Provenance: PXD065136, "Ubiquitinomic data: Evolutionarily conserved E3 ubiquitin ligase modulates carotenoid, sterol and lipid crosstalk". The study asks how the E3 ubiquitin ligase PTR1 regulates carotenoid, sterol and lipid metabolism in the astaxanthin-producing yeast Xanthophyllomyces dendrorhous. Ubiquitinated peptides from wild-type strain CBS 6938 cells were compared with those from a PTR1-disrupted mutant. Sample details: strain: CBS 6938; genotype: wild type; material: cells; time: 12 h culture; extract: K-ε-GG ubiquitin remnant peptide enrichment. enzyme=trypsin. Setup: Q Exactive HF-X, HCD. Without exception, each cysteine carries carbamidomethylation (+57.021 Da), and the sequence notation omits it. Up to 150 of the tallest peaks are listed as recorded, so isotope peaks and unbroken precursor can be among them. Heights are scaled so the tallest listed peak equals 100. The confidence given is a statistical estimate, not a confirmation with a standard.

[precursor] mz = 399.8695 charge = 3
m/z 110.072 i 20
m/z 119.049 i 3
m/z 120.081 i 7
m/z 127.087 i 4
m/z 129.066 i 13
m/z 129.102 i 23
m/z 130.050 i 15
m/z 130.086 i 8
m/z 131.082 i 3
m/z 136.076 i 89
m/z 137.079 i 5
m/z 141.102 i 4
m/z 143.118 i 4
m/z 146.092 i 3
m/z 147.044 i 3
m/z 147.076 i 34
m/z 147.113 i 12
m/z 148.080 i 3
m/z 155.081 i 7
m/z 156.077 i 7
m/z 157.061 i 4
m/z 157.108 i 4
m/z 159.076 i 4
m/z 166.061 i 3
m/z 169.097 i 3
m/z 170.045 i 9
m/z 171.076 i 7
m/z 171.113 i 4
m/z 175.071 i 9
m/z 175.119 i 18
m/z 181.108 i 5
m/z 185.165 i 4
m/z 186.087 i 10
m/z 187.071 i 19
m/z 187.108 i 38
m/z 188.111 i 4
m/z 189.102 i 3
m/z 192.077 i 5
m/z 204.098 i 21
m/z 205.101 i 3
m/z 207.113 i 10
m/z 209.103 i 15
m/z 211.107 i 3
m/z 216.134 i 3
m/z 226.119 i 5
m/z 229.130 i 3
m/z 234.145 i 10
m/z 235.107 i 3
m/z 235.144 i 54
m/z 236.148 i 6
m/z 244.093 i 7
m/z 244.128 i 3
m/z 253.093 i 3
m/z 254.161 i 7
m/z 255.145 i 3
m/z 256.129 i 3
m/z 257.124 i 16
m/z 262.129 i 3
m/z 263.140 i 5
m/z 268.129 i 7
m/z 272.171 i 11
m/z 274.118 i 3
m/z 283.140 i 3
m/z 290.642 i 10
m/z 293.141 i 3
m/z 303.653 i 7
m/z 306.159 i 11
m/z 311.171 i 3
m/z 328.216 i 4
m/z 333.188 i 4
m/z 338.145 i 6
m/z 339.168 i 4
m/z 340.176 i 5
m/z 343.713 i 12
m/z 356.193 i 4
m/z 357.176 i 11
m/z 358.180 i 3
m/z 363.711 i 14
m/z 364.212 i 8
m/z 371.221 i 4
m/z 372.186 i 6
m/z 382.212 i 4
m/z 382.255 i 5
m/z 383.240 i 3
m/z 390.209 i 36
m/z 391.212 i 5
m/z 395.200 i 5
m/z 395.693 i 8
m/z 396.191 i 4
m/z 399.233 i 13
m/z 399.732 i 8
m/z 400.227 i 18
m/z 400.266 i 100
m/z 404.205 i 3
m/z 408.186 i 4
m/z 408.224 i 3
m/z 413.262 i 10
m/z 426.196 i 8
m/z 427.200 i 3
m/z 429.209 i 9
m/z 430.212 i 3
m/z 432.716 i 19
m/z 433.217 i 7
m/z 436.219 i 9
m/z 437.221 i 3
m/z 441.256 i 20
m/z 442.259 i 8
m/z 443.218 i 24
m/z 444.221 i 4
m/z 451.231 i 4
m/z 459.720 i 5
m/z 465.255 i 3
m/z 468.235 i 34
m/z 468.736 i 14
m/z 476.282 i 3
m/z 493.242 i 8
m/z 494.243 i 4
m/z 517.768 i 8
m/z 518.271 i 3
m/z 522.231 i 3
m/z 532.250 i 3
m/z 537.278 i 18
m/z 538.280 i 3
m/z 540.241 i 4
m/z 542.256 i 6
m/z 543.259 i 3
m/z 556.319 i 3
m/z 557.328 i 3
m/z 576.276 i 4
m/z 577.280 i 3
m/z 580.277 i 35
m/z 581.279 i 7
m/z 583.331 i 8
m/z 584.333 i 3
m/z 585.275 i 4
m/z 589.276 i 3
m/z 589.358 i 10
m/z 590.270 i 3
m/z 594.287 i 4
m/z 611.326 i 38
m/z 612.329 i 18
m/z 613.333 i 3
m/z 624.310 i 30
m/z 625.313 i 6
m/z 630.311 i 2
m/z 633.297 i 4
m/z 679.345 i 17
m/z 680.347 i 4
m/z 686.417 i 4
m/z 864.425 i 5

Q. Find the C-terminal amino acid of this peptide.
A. R (arginine).

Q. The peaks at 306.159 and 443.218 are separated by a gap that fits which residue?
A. Gap of 137.059 observed, consistent with residue mass 137.059 for histidine (H).

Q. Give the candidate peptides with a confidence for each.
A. YVAGQVHHMR
Estimated confidence: near certain
Next best: none found

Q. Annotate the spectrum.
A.
imm(H) 110.07
imm(Y) 136.08
imm(Y) isotope 137.08
y1-H2O 157.11
y1 175.12
a2 235.14
a2 isotope 236.15
internal AGQ 257.12
b2 263.14
y4++ 290.64
y2 306.16
y5++ 340.18
internal VAGQ 356.19
y6-NH3++ 395.69
y6-NH3++ isotope 396.19
y6++ 404.21
y3-NH3 426.20
y3-NH3 isotope 427.20
y7++ 432.72
y7++ isotope 433.22
y3 443.22
y3 isotope 444.22
y8-NH3++ 459.72
y8++ 468.24
y8++ isotope 468.74
y9++ 517.77
y9++ isotope 518.27
y4 580.28
y4 isotope 581.28
y5 679.35
y5 isotope 680.35
y7 864.43

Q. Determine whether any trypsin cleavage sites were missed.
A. No.

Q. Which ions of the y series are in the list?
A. y1, y2, y3, y4, y5, y6, y7, y8 and y9.

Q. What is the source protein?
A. C-8 sterol isomerase (A0A0F7SRL8), residues 158 to 167.